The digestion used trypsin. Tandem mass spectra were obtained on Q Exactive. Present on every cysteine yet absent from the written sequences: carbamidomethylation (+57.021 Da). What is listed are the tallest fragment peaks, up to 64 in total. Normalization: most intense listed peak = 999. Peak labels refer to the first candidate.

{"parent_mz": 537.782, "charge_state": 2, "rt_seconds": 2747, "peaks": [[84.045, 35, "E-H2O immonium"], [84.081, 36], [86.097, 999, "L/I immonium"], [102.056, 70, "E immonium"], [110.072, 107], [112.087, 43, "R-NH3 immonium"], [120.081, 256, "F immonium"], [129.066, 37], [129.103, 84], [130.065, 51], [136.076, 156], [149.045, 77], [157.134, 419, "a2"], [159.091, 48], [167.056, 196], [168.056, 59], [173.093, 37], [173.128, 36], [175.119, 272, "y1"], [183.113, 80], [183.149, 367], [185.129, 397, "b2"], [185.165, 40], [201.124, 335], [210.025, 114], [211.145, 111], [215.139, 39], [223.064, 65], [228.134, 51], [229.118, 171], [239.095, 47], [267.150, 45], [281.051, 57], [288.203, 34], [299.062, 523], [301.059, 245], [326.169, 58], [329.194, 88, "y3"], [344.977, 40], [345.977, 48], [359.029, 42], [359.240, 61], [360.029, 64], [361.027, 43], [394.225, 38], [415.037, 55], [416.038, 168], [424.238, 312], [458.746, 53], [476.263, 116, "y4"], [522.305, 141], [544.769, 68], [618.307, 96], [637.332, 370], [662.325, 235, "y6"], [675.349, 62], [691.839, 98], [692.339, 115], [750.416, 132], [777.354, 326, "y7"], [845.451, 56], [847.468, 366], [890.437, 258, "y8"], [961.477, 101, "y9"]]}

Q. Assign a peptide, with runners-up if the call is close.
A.
#1 LALDGEFGPR	secure

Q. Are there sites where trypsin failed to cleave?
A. No missed sites.

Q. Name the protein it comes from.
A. N-acetylmuramoyl-L-alanine amidase (Cell wall hydrolase) (Autolysin) (FRAAL2794, Q0RM14), residues 80 to 89.

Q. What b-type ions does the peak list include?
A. b2.